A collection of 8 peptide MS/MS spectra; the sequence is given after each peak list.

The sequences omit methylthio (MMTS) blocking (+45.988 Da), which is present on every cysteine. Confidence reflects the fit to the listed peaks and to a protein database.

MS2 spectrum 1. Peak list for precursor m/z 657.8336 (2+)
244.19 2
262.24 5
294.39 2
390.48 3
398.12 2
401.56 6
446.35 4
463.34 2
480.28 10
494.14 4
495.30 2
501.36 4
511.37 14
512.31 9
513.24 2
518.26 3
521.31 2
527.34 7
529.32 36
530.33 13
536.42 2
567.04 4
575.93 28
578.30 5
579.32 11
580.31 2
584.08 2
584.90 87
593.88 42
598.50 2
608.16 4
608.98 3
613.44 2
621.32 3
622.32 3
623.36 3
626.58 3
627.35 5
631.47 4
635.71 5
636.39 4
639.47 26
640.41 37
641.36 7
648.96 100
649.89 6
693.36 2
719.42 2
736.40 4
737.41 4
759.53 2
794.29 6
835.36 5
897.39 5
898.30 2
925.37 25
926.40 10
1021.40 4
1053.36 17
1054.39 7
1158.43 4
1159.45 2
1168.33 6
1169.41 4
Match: RHGEVGTGMKDK
ID confidence: 0.99
Other candidates: none
Mods: none
Elemental formula: C53H91N19O18S
Cleavages seen: 10 of 11
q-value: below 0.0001
From protein: NADH dehydrogenase [ubiquinone] 1 beta subcomplex subunit 10 (BEMITA_LOCUS7303, A0A9P0ABR3)
Species: Bemisia tabaci
Residues the ladder does not order: G3-E4
Assigned peaks: 262.24 [y2+] | 521.31 [y4+] | 578.30 [y5+] | 736.40 [y7+] | 835.36 [y8+] | 1021.40 [y10+] | 511.37 [y10++] | 1158.43 [y11+] | 480.28 [b4+] | 579.32 [b5+] | 636.39 [b6+] | 794.29 [b8+] | 925.37 [b9+] | 1053.36 [b10+] | 584.90 [b11++] | 244.19 [y2-H2O+] | 575.93 [b11-H2O++] | 897.39 [a9+] | 648.96 [precursor-H2O++] | 580.31 [b5+ 13C] | 926.40 [b9+ 13C] | 1054.39 [b10+ 13C] | 1159.45 [y11+ 13C]

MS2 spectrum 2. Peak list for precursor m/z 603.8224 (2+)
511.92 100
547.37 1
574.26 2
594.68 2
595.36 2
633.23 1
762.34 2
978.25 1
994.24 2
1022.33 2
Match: LAPYGMGQTIR
ID confidence: 0.90
Other candidates: none
Mods: none
Elemental formula: C53H87N15O15S
Cleavages seen: 2 of 10
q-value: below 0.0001
From protein: Large ribosomal subunit protein mL52 (BEMITA_LOCUS4902, A0A9P0EZL1)
Species: Bemisia tabaci
Residues the ladder does not order: L1-A2, P3-M6, G7-R11
Assigned peaks: 1022.33 [y9+] | 511.92 [y9++] | 633.23 [b6+] | 594.68 [precursor-H2O++]

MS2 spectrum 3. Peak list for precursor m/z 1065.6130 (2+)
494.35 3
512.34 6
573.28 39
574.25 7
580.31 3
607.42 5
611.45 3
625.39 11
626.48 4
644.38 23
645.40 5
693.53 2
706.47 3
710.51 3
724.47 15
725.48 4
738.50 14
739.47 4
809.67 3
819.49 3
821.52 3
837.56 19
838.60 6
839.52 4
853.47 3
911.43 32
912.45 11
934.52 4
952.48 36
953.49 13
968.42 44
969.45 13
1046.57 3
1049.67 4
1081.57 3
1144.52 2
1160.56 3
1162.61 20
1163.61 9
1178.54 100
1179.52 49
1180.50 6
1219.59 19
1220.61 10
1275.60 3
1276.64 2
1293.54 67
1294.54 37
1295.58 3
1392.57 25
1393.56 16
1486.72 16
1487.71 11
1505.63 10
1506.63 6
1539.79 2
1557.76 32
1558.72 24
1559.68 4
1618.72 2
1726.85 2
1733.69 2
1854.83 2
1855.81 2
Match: LGIIDLLVDPLGPGLAPAETR
ID confidence: 0.99
Other candidates: none
Mods: none
Elemental formula: C97H164N24O29
Cleavages seen: 12 of 20
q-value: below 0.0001
From protein: Trifunctional enzyme subunit alpha, mitochondrial (BEMITA_LOCUS118, A0AAI8Y632)
Species: Bemisia tabaci
Residues the ladder does not order: L1-I4, P13-L15, P17-E19, T20-R21
Assigned peaks: 573.28 [y5+] | 644.38 [y6+] | 911.43 [y9+] | 968.42 [y10+] | 1081.57 [y11+] | 1178.54 [y12+] | 1293.54 [y13+] | 1392.57 [y14+] | 1505.63 [y15+] | 1618.72 [y16+] | 1733.69 [y17+] | 512.34 [b5+] | 625.39 [b6+] | 738.50 [b7+] | 837.56 [b8+] | 952.48 [b9+] | 1049.67 [b10+] | 1162.61 [b11+] | 1219.59 [b12+] | 1486.72 [b15+] | 1557.76 [b16+] | 1854.83 [b19+] | 1160.56 [y12-H2O+] | 1275.60 [y13-H2O+] | 494.35 [b5-H2O+] | 607.42 [b6-H2O+] | 819.49 [b8-H2O+] | 934.52 [b9-H2O+] | 1144.52 [b11-H2O+] | 1539.79 [b16-H2O+] | 710.51 [a7+] | 574.25 [y5+ 13C] | 626.48 [b6+ 13C] | 645.40 [y6+ 13C] | 739.47 [b7+ 13C] | 838.60 [b8+ 13C] | 912.45 [y9+ 13C] | 953.49 [b9+ 13C] | 969.45 [y10+ 13C] | 1163.61 [b11+ 13C] | 1179.52 [y12+ 13C] | 1220.61 [b12+ 13C] | 1294.54 [y13+ 13C] | 1393.56 [y14+ 13C] | 1487.71 [b15+ 13C] | 1506.63 [y15+ 13C] | 1558.72 [b16+ 13C] | 1855.81 [b19+ 13C]

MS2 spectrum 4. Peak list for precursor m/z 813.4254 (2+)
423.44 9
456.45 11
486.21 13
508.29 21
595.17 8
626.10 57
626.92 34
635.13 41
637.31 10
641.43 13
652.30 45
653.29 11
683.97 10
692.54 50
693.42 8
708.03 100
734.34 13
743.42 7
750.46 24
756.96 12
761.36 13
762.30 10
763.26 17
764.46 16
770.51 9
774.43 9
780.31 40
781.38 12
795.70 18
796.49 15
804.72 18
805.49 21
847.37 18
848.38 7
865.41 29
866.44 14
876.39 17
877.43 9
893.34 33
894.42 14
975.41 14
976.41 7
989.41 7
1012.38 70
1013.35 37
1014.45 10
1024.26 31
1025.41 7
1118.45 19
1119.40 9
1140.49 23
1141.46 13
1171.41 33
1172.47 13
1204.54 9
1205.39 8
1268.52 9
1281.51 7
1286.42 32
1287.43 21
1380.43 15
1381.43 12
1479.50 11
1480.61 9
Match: LEDQKFDLEYVVK
ID confidence: 0.99
Other candidates: none
Mods: none
Elemental formula: C75H116N16O24
Cleavages seen: 10 of 12
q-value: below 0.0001
From protein: Troponin I (BEMITA_LOCUS4324, A0A9P0CE93)
Species: Bemisia tabaci
Residues the ladder does not order: V11-K13
Assigned peaks: 508.29 [y4+] | 637.31 [y5+] | 750.46 [y6+] | 865.41 [y7+] | 1012.38 [y8+] | 1140.49 [y9+] | 1268.52 [y10+] | 635.13 [y10++] | 692.54 [y11++] | 756.96 [y12++] | 486.21 [b4+] | 761.36 [b6+] | 876.39 [b7+] | 989.41 [b8+] | 1118.45 [b9+] | 1281.51 [b10+] | 641.43 [b10++] | 847.37 [y7-H2O+] | 743.42 [b6-H2O+] | 866.44 [y7+ 13C] | 877.43 [b7+ 13C] | 1013.35 [y8+ 13C] | 1119.40 [b9+ 13C] | 1141.46 [y9+ 13C]

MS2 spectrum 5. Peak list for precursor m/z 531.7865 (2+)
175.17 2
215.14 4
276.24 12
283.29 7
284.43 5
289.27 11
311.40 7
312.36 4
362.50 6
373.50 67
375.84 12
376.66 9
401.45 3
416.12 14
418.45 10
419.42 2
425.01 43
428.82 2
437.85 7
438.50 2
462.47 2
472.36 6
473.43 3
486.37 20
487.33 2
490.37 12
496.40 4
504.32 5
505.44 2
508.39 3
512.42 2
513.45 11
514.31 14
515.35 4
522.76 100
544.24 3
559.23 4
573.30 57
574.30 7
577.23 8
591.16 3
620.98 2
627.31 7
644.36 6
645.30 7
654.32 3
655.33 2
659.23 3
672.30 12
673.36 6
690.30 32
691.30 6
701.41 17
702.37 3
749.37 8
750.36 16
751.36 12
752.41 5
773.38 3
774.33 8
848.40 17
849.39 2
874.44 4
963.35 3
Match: VDFQSLPTR
ID confidence: 0.90
Other candidates: none
Mods: none
Elemental formula: C47H75N13O15
Cleavages seen: 8 of 8
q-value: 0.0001
From protein: Uncharacterized protein (BEMITA_LOCUS5637, A0A9P0F267)
Species: Bemisia tabaci
Residues the ladder does not order: none
Assigned peaks: 175.17 [y1+] | 276.24 [y2+] | 373.50 [y3+] | 486.37 [y4+] | 573.30 [y5+] | 701.41 [y6+] | 848.40 [y7+] | 425.01 [y7++] | 963.35 [y8+] | 215.14 [b2+] | 490.37 [b4+] | 577.23 [b5+] | 690.30 [b6+] | 472.36 [b4-H2O+] | 559.23 [b5-H2O+] | 672.30 [b6-H2O+] | 522.76 [precursor-H2O++] | 487.33 [y4+ 13C] | 574.30 [y5+ 13C] | 691.30 [b6+ 13C] | 702.37 [y6+ 13C] | 849.39 [y7+ 13C]

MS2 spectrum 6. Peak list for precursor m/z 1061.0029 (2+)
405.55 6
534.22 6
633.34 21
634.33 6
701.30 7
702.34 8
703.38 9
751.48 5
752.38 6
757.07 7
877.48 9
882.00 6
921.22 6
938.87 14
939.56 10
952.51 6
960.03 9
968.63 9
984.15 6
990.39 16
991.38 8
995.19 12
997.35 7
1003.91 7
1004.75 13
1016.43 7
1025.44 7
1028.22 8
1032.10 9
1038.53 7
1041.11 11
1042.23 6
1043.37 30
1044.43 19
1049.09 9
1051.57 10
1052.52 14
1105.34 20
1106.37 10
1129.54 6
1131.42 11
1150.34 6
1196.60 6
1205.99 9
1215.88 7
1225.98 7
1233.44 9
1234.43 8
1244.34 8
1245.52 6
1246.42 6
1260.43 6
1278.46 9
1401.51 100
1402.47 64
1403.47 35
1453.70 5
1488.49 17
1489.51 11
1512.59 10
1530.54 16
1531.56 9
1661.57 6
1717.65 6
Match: MLNTMEPAKDIEDVEVMR
ID confidence: 0.99
Other candidates: none
Mods: none
Elemental formula: C88H149N23O31S3
Cleavages seen: 12 of 17
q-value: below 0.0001
From protein: Spectrin beta chain (BEMITA_LOCUS6349, A0A9P0F436)
Species: Bemisia tabaci
Residues the ladder does not order: P7-A8, E12-D13, E15-R18
Assigned peaks: 534.22 [y4+] | 633.34 [y5+] | 990.39 [y8+] | 1105.34 [y9+] | 1233.44 [y10+] | 1401.51 [y12+] | 701.30 [y12++] | 1530.54 [y13+] | 1661.57 [y14+] | 882.00 [y15++] | 938.87 [y16++] | 995.19 [y17++] | 1016.43 [b9+] | 1131.42 [b10+] | 1244.34 [b11+] | 1488.49 [b13+] | 1512.59 [y13-H2O+] | 634.33 [y5+ 13C] | 991.38 [y8+ 13C] | 1106.37 [y9+ 13C] | 1234.43 [y10+ 13C] | 1245.52 [b11+ 13C] | 1402.47 [y12+ 13C] | 1489.51 [b13+ 13C] | 1531.56 [y13+ 13C]

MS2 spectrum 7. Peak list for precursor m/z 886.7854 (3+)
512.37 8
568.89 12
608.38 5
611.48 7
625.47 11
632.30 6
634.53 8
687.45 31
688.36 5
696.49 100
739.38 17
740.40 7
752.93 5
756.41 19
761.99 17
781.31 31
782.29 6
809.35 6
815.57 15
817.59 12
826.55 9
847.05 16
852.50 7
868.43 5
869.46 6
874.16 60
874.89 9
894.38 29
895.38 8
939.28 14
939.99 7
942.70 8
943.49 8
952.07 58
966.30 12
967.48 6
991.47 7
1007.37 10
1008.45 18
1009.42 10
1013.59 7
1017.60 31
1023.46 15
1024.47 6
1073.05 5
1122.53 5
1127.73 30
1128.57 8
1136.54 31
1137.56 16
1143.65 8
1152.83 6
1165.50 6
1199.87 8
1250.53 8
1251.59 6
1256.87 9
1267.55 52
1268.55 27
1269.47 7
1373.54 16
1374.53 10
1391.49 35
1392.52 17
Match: LQIGNVMPLGLMPEGTIICNLEEK
ID confidence: 0.99
Other candidates: none
Mods: only the fixed ones
Elemental formula: C115H196N28O35S4
Cleavages seen: 13 of 23
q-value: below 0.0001
From protein: Large ribosomal subunit protein uL2 (BEMITA_LOCUS7002, A0A9P0AD58)
Species: Bemisia tabaci
Residues the ladder does not order: L1-V6, P8-L9, P13-E14, G15-T16, N20-L21
Assigned peaks: 632.30 [y5+] | 781.31 [y6+] | 894.38 [y7+] | 1007.37 [y8+] | 1165.50 [y10+] | 1391.49 [y12+] | 696.49 [y12++] | 761.99 [y13++] | 847.05 [y15++] | 952.07 [y17++] | 1017.60 [y18++] | 756.41 [b7+] | 966.30 [b9+] | 1023.46 [b10+] | 512.37 [b10++] | 1136.54 [b11+] | 568.89 [b11++] | 1267.55 [b12+] | 634.53 [b12++] | 826.55 [b16++] | 939.28 [b18++] | 1127.73 [b21++] | 1256.87 [b23++] | 687.45 [y12-H2O++] | 752.93 [y13-H2O++] | 809.35 [y14-H2O++] | 1008.45 [y18-H2O++] | 1143.65 [y21-H2O++] | 608.38 [b6-NH3+] | 739.38 [b7-NH3+] | 874.16 [b17-H2O++] | 625.47 [b6+ or b12-H2O++] | 740.40 [b7-NH3+ 13C] | 782.29 [y6+ 13C] | 895.38 [y7+ 13C] | 967.48 [b9+ 13C] | 1024.47 [b10+ 13C] | 1137.56 [b11+ 13C] | 1268.55 [b12+ 13C] | 1392.52 [y12+ 13C]

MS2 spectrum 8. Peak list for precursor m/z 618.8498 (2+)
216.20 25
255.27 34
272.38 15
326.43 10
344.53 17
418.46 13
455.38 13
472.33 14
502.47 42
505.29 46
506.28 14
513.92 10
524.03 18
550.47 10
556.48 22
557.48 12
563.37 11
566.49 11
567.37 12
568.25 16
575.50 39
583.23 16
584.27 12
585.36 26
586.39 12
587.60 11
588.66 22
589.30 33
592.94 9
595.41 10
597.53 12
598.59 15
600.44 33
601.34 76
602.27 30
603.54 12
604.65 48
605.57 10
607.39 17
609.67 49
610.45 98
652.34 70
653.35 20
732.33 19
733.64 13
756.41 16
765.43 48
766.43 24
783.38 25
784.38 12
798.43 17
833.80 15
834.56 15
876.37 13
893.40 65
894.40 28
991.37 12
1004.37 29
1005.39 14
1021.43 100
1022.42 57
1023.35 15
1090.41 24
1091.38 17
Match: SKQQLFSTAVK
ID confidence: 0.99
Other candidates: none
Mods: none
Elemental formula: C55H93N15O17
Cleavages seen: 9 of 10
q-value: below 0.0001
From protein: Calponin-homology (CH) domain-containing protein (BEMITA_LOCUS11380, A0A9P0CGX5)
Species: Bemisia tabaci
Residues the ladder does not order: T8-A9
Assigned peaks: 418.46 [y4+] | 505.29 [y5+] | 652.34 [y6+] | 765.43 [y7+] | 893.40 [y8+] | 1021.43 [y9+] | 575.50 [y10++] | 216.20 [b2+] | 472.33 [b4+] | 585.36 [b5+] | 732.33 [b6+] | 991.37 [b9+] | 1090.41 [b10+] | 567.37 [b5-H2O+] | 568.25 [b5-NH3+] | 609.67 [precursor-H2O++] | 506.28 [y5+ 13C] | 586.39 [b5+ 13C] | 653.35 [y6+ 13C] | 766.43 [y7+ 13C] | 894.40 [y8+ 13C] | 1022.42 [y9+ 13C] | 1091.38 [b10+ 13C]

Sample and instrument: Source species: Bemisia tabaci. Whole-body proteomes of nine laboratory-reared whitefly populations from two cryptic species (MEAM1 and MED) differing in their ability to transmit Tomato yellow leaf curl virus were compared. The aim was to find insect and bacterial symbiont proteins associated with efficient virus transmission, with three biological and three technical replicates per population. Proteolysis: trypsin. Recorded on LTQ Orbitrap Velos. MS2 resolution: low (0.5 m/z tolerance).